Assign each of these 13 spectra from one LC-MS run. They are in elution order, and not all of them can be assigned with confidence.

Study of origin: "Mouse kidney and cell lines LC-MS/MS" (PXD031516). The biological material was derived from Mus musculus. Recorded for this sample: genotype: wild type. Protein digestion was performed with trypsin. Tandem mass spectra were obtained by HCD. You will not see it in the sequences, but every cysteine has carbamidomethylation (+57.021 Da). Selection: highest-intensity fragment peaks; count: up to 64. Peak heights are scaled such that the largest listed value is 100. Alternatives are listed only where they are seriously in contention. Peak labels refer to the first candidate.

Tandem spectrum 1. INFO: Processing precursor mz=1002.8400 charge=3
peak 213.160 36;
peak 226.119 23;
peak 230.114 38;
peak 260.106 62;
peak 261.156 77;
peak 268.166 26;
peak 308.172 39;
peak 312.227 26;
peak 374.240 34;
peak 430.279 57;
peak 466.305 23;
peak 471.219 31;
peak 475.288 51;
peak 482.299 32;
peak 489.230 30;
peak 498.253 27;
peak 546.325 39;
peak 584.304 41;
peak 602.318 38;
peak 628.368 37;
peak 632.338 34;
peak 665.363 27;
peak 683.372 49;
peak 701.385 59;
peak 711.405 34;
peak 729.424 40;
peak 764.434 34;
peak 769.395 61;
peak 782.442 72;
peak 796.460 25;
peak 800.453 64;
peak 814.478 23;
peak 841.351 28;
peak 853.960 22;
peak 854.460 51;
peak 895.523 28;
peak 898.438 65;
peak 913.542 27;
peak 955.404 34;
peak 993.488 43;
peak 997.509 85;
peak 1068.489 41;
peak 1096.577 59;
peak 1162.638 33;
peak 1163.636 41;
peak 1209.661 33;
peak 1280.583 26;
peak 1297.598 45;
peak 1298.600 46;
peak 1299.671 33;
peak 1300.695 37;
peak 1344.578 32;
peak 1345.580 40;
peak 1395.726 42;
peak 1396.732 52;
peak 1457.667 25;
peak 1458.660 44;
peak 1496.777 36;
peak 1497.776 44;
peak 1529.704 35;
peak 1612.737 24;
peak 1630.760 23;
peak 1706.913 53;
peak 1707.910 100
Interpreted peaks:
430.279	y4
632.338	y6 +SD
769.395	y7 +H
898.438	y8 +E
997.509	y9 +V
1096.577	y10 +V
1209.661	y11 +L
1395.726	y13 +GE
1496.777	y14 +T
1706.913	y16 +PL
853.960	y16 2+
308.172	b3 +GHL
955.404	b9
1068.489	b10 +I
1297.598	b12 +TQ
1280.583	b12-NH3
312.227	int. LVV
498.253	int. PLTGE
854.460	y16 2+ M+1
1298.600	b12 M+1
1396.732	y13 M+1
1497.776	y14 M+1
1707.910	y16 M+1
Candidate: GHLNSTNCAITQPLTGELVVEHSDAAIR via the M+3 peak, 0.90

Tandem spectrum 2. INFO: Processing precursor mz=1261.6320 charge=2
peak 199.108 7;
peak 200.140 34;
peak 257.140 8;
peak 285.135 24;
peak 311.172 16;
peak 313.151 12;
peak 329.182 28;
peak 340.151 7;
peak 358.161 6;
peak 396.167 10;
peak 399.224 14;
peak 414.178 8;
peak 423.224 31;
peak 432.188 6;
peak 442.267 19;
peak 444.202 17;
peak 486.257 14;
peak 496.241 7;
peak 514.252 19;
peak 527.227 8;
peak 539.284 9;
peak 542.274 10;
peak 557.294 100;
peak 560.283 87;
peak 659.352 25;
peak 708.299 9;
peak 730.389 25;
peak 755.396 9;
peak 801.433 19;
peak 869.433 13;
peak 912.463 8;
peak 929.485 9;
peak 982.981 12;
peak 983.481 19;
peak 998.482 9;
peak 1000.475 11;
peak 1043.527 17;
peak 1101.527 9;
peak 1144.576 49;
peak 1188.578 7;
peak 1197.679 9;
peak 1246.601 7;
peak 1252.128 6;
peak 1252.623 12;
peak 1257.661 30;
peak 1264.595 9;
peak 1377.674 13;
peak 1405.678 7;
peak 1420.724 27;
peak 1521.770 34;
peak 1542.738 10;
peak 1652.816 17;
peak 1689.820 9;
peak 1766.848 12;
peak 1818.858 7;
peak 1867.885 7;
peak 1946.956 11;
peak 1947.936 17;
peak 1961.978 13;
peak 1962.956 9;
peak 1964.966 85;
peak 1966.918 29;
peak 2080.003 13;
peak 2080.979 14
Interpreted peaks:
423.224	y3 +FEK
560.283	y4 +H
659.352	y5 +V
730.389	y6 +A
801.433	y7 +A
929.485	y8 +Q
1043.527	y9 +N
1144.576	y10 +T
1257.661	y11 +I
1420.724	y12 +Y
1521.770	y13 +T
1652.816	y14 +M
1766.848	y15 +N
1964.966	y17 +PT
982.981	y17 2+
200.140	b2 +AK
329.182	b3 +E
442.267	b4 +L
557.294	b5 +D
755.396	b7 +PT
869.433	b8 +N
1000.475	b9 +M
1101.527	b10 +T
1264.595	b11 +Y
1377.674	b12 +I
1961.978	b18
542.274	y4-H2O
912.463	y8-NH3
1946.956	y17-H2O
1947.936	y17-NH3
311.172	b3-H2O
539.284	b5-H2O
1252.128	precursor-H2O 2+
199.108	int. PT
257.140	int. HF-CO
285.135	int. HF
313.151	int. PTN
340.151	int. ELD-H2O
358.161	int. ELD
396.167	int. HFE-H2O
414.178	int. HFE
486.257	int. KELD
708.299	int. PTNMTY
983.481	y17 2+ M+1
1252.623	precursor-H2O 2+ M+1
Candidate: AKELDPTNMTYITNQAAVHFEK via the M+1 peak, 0.99

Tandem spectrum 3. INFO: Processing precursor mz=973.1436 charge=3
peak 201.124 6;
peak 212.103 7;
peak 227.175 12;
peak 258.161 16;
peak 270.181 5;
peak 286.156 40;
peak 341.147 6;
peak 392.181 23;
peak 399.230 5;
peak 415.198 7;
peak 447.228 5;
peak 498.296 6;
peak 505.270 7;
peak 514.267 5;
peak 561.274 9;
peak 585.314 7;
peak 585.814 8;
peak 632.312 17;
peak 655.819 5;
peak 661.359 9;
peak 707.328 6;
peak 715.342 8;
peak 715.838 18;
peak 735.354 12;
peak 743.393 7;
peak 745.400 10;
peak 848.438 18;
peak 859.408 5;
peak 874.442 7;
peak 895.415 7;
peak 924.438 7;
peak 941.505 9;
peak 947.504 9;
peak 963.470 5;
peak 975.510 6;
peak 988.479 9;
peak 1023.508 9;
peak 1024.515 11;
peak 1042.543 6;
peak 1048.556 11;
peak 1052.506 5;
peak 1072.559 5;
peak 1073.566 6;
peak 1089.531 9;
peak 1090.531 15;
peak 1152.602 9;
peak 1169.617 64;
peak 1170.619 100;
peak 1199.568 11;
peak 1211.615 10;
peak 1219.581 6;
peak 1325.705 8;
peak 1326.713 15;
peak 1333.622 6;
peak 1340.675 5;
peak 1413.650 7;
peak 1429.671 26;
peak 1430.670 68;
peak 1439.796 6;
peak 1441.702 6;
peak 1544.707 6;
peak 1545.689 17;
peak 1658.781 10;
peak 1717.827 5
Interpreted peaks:
735.354	y7
848.438	y8 +L
947.504	y9 +V
1048.556	y10 +T
1211.615	y11 +Y
1340.675	y12 +E
1441.702	y13 +T
201.124	y2-NH3
655.819	b12-H2O 2+
Candidate: GKPVQHFMNTSTFTEYTVLDESSVAK via the M+1 peak, 0.90

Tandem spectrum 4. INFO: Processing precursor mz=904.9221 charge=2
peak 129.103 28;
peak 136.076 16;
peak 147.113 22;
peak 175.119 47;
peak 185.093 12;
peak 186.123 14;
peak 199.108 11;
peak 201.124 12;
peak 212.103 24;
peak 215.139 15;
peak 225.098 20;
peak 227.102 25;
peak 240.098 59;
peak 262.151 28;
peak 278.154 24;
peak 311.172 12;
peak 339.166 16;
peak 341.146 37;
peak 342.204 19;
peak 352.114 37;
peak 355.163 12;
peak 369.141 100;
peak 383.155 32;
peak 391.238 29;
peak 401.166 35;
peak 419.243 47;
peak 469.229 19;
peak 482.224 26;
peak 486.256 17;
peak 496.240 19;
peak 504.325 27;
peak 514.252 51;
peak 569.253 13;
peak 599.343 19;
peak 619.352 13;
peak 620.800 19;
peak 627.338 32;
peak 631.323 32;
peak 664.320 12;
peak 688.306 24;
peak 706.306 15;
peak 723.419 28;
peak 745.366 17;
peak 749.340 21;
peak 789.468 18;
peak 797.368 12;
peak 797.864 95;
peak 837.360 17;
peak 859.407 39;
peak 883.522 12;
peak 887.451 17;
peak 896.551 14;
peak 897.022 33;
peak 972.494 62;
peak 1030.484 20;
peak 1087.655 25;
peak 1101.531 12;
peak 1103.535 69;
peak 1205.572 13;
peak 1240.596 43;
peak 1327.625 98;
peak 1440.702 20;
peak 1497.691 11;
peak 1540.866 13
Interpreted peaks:
175.119	y1 +R
419.243	y3 +IM
631.323	y5 +PD
745.366	y6 +N
859.407	y7 +N
972.494	y8 +L
1103.535	y9 +M
1240.596	y10 +H
620.800	y10 2+
1327.625	y11 +S
664.320	y11 2+
1440.702	y12 +I
240.098	b2 +[Formyl]-NP
369.141	b3 +E
482.224	b4 +I
569.253	b5 +S
837.360	b7 +HM
352.114	b3-NH3
688.306	b6-H2O
212.103	a2
341.146	a3
199.108	int. PE-CO
201.124	int. IS
225.098	int. SH
227.102	int. PE
Candidate: [Formyl]-NPEISHMLNNPDIMR, 0.80; else none of these, 0.20

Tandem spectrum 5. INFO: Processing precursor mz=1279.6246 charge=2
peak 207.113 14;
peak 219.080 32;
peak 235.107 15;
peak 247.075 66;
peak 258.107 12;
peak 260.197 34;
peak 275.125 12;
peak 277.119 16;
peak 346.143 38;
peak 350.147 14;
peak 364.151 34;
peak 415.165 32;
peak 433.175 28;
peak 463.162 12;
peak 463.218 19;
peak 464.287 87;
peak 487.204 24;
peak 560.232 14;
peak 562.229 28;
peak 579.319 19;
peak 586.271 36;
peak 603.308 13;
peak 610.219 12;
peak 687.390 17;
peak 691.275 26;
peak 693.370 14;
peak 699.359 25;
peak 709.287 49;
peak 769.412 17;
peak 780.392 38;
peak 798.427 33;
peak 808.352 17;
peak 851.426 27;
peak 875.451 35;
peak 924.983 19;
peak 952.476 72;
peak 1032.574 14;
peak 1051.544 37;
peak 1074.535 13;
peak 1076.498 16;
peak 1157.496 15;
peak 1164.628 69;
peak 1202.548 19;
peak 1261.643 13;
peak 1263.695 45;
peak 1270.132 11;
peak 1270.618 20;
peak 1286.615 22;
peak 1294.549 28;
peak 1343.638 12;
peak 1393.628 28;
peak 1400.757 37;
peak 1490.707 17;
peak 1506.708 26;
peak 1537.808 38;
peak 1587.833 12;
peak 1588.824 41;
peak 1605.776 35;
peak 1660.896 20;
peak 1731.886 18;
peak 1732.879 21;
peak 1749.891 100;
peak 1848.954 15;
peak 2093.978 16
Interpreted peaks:
260.197	y2 +IK
464.287	y4 +GF
579.319	y5 +D
780.392	y7 +SN
851.426	y8 +A
952.476	y9 +T
1051.544	y10 +V
1164.628	y11 +L
1263.695	y12 +V
1400.757	y13 +H
1537.808	y14 +H
769.412	y14 2+
1749.891	y16 +PD
875.451	y16 2+
1848.954	y17 +V
924.983	y17 2+
247.075	b2 +DM
346.143	b3 +V
433.175	b4 +S
709.287	b6 +FE
808.352	b7 +V
1157.496	b10 +PDH
1294.549	b11 +H
1393.628	b12 +V
1506.708	b13 +L
1605.776	b14 +V
2093.978	b19
1731.886	y16-H2O
1732.879	y16-NH3
415.165	b4-H2O
562.229	b5-H2O
691.275	b6-H2O
219.080	a2
1270.132	precursor-H2O 2+
1270.618	precursor-NH3 2+
207.113	int. SF-CO
235.107	int. SF
275.125	int. HH
277.119	int. FE
350.147	int. PDH
364.151	int. SFE
463.218	int. VSFE
487.204	int. PDHH
586.271	int. PDHHV
699.359	int. PDHHVL
Candidate: DMVSFEVPDHHVLVTASNDGFIK via the M+1 peak, 0.99

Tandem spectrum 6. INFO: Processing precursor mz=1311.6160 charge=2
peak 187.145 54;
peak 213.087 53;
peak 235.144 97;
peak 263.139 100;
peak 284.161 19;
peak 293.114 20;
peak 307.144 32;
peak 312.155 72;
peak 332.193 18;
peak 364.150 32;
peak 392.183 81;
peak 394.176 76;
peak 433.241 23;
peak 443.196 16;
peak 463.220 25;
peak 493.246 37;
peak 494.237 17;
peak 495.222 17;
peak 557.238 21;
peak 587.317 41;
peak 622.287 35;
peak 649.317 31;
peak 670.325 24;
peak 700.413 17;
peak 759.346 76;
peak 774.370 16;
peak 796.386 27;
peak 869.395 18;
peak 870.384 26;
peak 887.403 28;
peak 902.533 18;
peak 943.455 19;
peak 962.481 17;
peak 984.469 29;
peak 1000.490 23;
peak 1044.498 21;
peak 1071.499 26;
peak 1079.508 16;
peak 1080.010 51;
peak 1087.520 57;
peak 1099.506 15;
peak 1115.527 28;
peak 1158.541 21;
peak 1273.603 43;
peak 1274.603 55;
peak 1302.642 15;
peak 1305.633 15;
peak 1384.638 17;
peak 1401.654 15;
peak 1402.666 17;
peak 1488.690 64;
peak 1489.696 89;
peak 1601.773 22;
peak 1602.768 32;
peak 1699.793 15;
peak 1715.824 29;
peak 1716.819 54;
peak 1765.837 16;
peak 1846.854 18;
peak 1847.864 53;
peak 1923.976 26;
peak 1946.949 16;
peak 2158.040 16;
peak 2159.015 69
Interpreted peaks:
307.144	y2 +CK
394.176	y3 +S
493.246	y4 +V
622.287	y5 +E
759.346	y6 +H
887.403	y7 +Q
1000.490	y8 +L
1087.520	y9 +S
1273.603	y10 +W
1401.654	y11 +Q
1488.690	y12 +S
1601.773	y13 +L
1715.824	y14 +N
1846.854	y15 +M
1079.508	y18 2+ +PDV
263.139	b2 +VY
392.183	b3 +E
463.220	b4 +A
774.370	b7 +PDV
869.395	y7-H2O
870.384	y7-NH3
1384.638	y11-NH3
235.144	a2
213.087	int. PD
293.114	int. YE
312.155	int. PDV
364.150	int. YEA
443.196	int. PDVM
494.237	int. QHEV
557.238	int. PDVMN
670.325	int. PDVMNL
1080.010	y18 2+ M+1
1274.603	y10 M+1
1402.666	y11 M+1
1489.696	y12 M+1
1602.768	y13 M+1
1716.819	y14 M+1
1847.864	y15 M+1
Candidate: VYEAPDVMNLSQWSLQHEVSCK via the M+2 peak, 0.95

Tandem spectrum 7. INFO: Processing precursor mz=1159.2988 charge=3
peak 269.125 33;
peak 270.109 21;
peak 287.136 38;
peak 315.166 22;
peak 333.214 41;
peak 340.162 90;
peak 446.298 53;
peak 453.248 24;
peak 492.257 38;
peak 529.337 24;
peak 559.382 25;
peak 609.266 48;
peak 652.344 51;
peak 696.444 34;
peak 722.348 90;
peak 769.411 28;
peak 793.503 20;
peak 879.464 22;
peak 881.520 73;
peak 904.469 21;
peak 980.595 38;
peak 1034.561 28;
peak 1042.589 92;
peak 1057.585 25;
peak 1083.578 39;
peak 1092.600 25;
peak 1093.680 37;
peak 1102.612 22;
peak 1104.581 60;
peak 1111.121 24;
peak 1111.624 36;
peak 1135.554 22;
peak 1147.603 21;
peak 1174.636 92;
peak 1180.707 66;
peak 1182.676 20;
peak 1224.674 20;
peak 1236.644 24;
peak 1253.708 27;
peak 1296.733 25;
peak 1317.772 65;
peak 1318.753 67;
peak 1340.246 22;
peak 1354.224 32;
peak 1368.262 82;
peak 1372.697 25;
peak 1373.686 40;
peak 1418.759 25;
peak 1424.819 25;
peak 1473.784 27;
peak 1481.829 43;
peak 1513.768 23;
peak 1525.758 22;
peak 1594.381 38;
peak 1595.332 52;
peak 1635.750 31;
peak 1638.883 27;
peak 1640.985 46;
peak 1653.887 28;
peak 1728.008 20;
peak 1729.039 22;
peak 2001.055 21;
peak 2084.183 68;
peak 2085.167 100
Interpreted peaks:
333.214	y3 +SVK
446.298	y4 +L
559.382	y5 +I
696.444	y6 +H
881.520	y8 +GQ
980.595	y9 +V
1093.680	y10 +L
1180.707	y11 +S
1317.772	y12 +H
1640.985	y15 +PLL
1728.008	y16 +S
2084.183	y19 +PQM
1042.589	y19 2+
1111.121	y20 2+ +H
1368.262	y26 2+
1424.819	y27 2+ +L
1481.829	y28 2+ +N
1594.381	y30 2+ +PQ
287.136	b3 +QAS
1147.603	b22 2+
1102.612	y20-NH3 2+
269.125	b3-H2O
270.109	b3-NH3
609.266	b6-NH3
722.348	b7-NH3
1236.644	b13-NH3
1372.697	b14-H2O
1373.686	b14-NH3
340.162	int. PQN
453.248	int. PQNL
1111.624	y20 2+ M+1
Candidate: QASPQNLGSSGLLHPQMSPLLHSLVGQHILSVK via the M+2 peak, 0.99

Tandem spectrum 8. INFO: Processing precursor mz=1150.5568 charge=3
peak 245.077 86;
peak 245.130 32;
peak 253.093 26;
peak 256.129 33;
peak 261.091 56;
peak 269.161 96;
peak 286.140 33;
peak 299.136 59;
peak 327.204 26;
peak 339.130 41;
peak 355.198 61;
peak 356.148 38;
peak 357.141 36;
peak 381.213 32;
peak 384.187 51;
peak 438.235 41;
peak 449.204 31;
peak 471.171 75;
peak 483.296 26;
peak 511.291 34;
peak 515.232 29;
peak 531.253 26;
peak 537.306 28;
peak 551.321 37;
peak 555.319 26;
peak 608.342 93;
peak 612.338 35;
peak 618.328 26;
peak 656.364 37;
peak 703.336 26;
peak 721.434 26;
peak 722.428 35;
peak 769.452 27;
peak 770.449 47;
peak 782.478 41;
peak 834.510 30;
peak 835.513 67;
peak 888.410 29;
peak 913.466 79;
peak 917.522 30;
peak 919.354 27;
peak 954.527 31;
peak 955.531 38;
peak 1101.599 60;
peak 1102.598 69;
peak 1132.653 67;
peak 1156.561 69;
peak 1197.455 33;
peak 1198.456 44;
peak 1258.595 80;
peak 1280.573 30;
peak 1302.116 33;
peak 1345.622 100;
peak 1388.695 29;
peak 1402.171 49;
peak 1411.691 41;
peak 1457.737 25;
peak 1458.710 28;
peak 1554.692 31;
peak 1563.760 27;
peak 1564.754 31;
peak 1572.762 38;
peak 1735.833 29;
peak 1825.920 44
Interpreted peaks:
269.161	y2 +HL
384.187	y3 +D
531.253	y4 +F
703.336	y6 +TA
1156.561	y11
1411.691	y14 +PSA
1258.595	y23 2+
1302.116	y24 2+ +S
1345.622	y25 2+ +S
1402.171	y26 2+ +L
1458.710	y27 2+ +L
245.130	b2 +FP
515.232	b5-H2O
256.129	int. PSA
286.140	int. PTS
299.136	int. PNS
612.338	int. PNSSLL
Candidate: FPNSSLLSSPYYYSSTSRPSAPPTSATAFDHL via the M+1 peak, 0.90

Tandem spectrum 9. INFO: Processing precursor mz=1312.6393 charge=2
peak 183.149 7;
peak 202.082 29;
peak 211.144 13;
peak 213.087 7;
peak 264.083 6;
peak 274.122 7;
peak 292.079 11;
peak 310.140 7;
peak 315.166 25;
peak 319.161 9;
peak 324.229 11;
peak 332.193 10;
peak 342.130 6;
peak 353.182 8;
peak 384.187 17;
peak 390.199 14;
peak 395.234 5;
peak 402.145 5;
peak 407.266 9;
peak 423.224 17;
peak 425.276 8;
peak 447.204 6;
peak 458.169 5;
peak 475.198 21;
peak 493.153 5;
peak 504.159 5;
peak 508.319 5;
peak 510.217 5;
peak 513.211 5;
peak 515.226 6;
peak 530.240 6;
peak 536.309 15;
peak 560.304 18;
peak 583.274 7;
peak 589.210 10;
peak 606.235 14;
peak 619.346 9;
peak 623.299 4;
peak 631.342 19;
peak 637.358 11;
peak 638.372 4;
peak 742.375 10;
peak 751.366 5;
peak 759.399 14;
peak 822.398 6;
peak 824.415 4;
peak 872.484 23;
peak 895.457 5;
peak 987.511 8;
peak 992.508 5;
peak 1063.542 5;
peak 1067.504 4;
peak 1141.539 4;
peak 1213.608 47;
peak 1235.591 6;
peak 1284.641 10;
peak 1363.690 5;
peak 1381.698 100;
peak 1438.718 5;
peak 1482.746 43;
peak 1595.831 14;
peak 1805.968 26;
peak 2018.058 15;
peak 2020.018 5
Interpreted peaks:
319.161	y3 +GDK
390.199	y4 +A
560.304	y6 +GL
631.342	y7 +A
759.399	y8 +Q
872.484	y9 +I
987.511	y10 +D
1213.608	y12 +PE
1284.641	y13 +A
1381.698	y14 +P
1482.746	y15 +T
1595.831	y16 +L
1805.968	y18 +PL
2018.058	y20 +PD
202.082	b2 +SN
315.166	b3 +I
475.198	b4 +C
606.235	b5 +M
1141.539	b10
742.375	y8-NH3
1363.690	y14-H2O
458.169	b4-NH3
589.210	b5-NH3
447.204	a4
183.149	int. PL-CO
211.144	int. PL
213.087	int. PD
264.083	int. CM-CO
274.122	int. IC
292.079	int. CM
310.140	int. PDP
324.229	int. PLL
342.130	int. PED
423.224	int. PDPL
425.276	int. PLLT
504.159	int. CMPD
510.217	int. PAPED
536.309	int. PDPLL
583.274	int. PEDIQ
637.358	int. PDPLLT
Candidate: SNICMPDPLLTPAPEDIQAGLAGDK via the M+1 peak, 0.99

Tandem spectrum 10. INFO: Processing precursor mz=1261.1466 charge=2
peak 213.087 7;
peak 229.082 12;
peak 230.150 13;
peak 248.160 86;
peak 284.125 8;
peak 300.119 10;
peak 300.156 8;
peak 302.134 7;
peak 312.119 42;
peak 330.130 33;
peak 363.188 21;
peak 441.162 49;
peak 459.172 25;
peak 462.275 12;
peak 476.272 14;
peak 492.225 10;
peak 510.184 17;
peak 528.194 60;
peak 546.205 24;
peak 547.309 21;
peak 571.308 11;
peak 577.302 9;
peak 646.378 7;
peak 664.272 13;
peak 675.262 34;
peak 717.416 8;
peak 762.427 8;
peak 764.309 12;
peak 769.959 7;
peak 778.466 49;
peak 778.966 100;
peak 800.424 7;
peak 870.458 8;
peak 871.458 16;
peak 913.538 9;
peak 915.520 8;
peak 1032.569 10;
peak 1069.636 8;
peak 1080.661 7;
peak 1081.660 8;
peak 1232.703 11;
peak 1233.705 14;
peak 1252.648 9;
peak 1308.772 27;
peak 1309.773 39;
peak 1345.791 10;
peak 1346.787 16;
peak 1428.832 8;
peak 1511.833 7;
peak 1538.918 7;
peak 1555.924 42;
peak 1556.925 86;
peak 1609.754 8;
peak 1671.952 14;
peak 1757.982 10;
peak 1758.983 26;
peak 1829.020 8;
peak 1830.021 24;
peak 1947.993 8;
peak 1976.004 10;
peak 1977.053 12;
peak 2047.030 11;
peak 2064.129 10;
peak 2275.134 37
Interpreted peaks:
248.160	y2 +TK
363.188	y3 +D
476.272	y4 +L
547.309	y5 +A
646.378	y6 +V
717.416	y7 +A
913.538	y9 +PV
1069.636	y10 +R
1232.703	y11 +Y
1345.791	y12 +L
1555.924	y14 +PI
778.466	y14 2+
1757.982	y16 +SD
1829.020	y17 +A
229.082	b2 +[Formyl]-EA
330.130	b3 +T
459.172	b4 +E
546.205	b5 +S
764.309	b7 +FA
230.150	y2-H2O
312.119	b3-H2O
441.162	b4-H2O
528.194	b5-H2O
675.262	b6-H2O
302.134	a3
213.087	int. DP
300.119	int. SDP
300.156	int. ALD
1233.705	y11 M+1
1346.787	y12 M+1
Candidate: [Formyl]-EATESFASDPILYRPVAVALDTK, 0.90

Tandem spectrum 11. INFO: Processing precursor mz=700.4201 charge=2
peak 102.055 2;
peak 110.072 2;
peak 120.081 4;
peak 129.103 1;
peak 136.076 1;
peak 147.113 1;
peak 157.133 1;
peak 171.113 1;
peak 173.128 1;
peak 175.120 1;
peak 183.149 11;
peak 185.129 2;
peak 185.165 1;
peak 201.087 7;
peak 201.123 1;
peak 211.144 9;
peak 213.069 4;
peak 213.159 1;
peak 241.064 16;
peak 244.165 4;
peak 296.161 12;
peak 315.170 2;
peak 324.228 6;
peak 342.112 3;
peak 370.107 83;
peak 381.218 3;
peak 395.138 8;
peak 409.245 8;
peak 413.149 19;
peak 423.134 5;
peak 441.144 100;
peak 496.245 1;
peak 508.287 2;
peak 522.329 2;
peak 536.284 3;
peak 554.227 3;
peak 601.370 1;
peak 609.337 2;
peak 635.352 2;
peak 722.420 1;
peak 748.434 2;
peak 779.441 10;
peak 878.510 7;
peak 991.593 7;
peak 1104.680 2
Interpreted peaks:
147.113	y1 +K
244.165	y2 +P
609.337	y5 +LDH
722.420	y6 +L
779.441	y7 +G
878.510	y8 +V
991.593	y9 +L
1104.680	y10 +I
601.370	y11 2+ +P
296.161	b3 +[Formyl]-GIP
409.245	b4 +I
522.329	b5 +L
129.103	y1-H2O
171.113	a2
110.072	imm. H
Candidate: [Formyl]-GIPILVGLLDHPK, 0.85; else none of these, 0.15

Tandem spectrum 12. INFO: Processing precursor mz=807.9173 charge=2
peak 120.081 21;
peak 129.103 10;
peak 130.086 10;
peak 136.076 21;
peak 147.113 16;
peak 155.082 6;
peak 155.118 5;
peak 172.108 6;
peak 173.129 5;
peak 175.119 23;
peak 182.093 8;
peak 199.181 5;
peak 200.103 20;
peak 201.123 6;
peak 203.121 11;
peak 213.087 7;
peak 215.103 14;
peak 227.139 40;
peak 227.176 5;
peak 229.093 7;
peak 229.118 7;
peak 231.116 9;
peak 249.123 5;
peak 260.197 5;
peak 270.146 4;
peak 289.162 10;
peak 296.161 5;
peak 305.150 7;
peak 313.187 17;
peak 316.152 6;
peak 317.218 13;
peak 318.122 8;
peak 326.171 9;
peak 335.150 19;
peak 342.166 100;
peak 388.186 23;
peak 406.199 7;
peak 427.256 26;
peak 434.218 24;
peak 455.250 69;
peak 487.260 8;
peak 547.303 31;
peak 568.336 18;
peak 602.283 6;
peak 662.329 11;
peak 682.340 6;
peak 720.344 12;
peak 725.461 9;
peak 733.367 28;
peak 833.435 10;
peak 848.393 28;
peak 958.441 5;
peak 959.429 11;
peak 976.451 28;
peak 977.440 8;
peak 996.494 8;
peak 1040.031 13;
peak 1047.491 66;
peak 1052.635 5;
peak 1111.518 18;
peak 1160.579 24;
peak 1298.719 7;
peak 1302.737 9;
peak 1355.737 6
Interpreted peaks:
175.119	y1 +R
335.150	y2 +C
434.218	y3 +V
547.303	y4 +I
662.329	y5 +D
733.367	y6 +A
848.393	y7 +D
976.451	y8 +Q
1047.491	y9 +A
1160.579	y10 +L
227.139	b2 +[Formyl]-VV
342.166	b3 +D
455.250	b4 +L
568.336	b5 +L
318.122	y2-NH3
958.441	y8-H2O
959.429	y8-NH3
427.256	a4
172.108	int. AQ-CO
199.181	int. LL-CO
200.103	int. AQ
201.123	int. DL-CO
215.103	int. VD
227.176	int. LL
229.118	int. DL
313.187	int. LAQ
Candidate: [Formyl]-VVDLLAQDADIVCR, 0.90

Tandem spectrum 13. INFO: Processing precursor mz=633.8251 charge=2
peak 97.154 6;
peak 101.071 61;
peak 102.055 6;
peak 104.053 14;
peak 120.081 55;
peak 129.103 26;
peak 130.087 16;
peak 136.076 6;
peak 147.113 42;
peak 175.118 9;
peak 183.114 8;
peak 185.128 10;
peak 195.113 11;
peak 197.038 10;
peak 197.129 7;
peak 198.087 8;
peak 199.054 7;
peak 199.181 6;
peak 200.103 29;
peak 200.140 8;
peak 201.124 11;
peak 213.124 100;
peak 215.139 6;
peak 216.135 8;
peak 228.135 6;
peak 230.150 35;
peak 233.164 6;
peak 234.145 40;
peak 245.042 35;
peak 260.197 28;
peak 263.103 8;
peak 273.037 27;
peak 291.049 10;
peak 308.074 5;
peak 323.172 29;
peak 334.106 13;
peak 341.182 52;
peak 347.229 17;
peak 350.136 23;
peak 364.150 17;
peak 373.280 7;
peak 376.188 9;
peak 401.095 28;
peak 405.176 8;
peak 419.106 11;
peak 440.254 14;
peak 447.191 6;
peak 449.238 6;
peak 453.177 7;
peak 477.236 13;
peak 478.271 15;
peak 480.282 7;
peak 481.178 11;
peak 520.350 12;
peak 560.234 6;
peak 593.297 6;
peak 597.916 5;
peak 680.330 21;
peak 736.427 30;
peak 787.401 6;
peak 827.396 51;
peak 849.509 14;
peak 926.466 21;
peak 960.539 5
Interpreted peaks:
147.113	y1 +K
234.145	y2 +S
347.229	y3 +I
478.271	y4 +M
593.297	y5 +D
680.330	y6 +S
827.396	y7 +F
926.466	y8 +V
213.124	b2 +[Formyl]-LA
341.182	b3 +Q
440.254	b4 +V
129.103	y1-H2O
130.087	y1-NH3
216.135	y2-H2O
195.113	b2-H2O
323.172	b3-H2O
185.128	a2
183.114	int. IS-H2O
200.103	int. AQ
200.140	int. QV-CO
201.124	int. IS
228.135	int. QV
334.106	int. SDM
350.136	int. FSD
447.191	int. SDMI
481.178	int. FSDM
101.071	imm. Q
104.053	imm. M
120.081	imm. F
Candidate: [Formyl]-LAQVFSDMISK, 0.85; else none of these, 0.15